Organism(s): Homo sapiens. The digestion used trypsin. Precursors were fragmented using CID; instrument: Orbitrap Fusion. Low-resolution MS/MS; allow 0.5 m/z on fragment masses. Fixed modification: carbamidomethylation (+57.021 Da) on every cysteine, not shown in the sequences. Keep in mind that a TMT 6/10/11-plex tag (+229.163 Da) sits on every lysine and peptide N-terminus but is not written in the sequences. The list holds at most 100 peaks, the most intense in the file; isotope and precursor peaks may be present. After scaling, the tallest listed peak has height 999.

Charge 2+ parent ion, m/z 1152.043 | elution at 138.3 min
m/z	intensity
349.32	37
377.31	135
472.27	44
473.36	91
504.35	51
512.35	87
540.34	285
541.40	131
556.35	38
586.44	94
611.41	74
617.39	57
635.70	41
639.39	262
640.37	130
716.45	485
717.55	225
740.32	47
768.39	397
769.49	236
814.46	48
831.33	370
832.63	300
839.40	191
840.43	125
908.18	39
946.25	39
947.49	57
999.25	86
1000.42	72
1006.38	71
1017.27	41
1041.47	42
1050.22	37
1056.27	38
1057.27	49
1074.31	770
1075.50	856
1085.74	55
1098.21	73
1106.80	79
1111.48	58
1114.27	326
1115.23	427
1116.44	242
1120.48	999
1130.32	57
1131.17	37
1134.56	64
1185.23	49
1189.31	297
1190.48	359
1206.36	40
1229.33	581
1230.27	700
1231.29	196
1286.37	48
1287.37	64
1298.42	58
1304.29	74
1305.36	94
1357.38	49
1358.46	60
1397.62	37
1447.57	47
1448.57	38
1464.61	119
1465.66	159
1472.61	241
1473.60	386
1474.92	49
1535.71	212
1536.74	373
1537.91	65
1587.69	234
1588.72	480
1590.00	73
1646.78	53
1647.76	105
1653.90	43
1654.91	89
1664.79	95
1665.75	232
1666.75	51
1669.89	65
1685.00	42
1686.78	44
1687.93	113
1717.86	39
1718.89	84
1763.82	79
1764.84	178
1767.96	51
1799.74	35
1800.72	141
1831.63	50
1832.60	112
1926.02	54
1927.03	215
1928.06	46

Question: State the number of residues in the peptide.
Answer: Length: 18 residues.

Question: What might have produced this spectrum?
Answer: {"FYVEACDDGADDVLTIDR": "confident"}

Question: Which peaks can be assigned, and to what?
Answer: a1 = 349.32 | b1 = 377.31 | y4 = 504.35 | a2 = 512.35 | b2 = 540.34 | b2 isotope = 541.40 | y11-H2O^2 = 586.44 | a3 = 611.41 | y5 = 617.39 | b3 = 639.39 | b3 isotope = 640.37 | y6 = 716.45 | y6 isotope = 717.55 | a4 = 740.32 | b4 = 768.39 | b4 isotope = 769.49 | y7-NH3 = 814.46 | y7 = 831.33 | y15^2 = 832.63 | b5 = 839.40 | b5 isotope = 840.43 | b6 = 999.25 | y10 = 1074.31 | b7 = 1114.27 | y11 = 1189.31 | b8 = 1229.33 | y13-NH3 = 1447.57 | y13-NH3 isotope = 1448.57 | y13 = 1464.61 | b11 = 1472.61 | y14 = 1535.71 | b12 = 1587.69 | y15-H2O = 1646.78 | y15-NH3 = 1647.76 | y15 = 1664.79 | b13 = 1686.78 | y16 = 1763.82 | b14 = 1799.74 | y17 = 1927.03 | y17 isotope = 1928.06

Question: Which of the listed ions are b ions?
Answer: b1, b2, b3, b4, b5, b6, b7, b8, b11, b12, b13 and b14.

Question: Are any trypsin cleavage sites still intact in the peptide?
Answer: Count: 0.

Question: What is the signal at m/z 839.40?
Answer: Ion: b5. m/z: 839.40. Corresponds to the first 5 residues (FYVEA), charge 1+.